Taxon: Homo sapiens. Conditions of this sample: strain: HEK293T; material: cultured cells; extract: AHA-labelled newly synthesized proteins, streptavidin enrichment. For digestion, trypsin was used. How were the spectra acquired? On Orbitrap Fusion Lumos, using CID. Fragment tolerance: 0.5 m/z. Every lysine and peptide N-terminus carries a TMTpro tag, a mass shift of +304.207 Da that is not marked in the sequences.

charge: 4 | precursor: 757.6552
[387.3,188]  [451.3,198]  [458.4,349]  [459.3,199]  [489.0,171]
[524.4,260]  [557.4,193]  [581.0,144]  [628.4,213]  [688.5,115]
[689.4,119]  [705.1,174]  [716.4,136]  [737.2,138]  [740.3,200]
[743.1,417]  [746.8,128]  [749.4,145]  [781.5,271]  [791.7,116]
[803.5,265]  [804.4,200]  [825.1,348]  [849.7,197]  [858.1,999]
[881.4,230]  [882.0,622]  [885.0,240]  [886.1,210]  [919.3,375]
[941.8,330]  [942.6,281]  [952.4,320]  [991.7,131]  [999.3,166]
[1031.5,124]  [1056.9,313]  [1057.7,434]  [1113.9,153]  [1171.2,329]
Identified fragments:
  387.3 y3+
  458.4 y4+
  489.0 b7++
  557.4 y5+
  581.0 b9++
  688.5 y6+
  803.5 y7+
  849.7 b14++
  885.0 b15++
  941.8 b16++
  999.3 b17++
  1031.5 y9+
  1056.9 b18++
Proposed sequence: DDEAAAVALSSLIHALDDLDMVAIVR (90%)
Calculated monoisotopic mass: 3026.5919 Da | Error: -0.1 ppm | Protein: X-ray repair cross-complementing protein 5 (XRCC5, P13010) | Species: Homo sapiens | Measured neutral mass: 3026.592 Da | Stretches of unproven order: D1-V7, A8-L9, S10-H14, I24-R26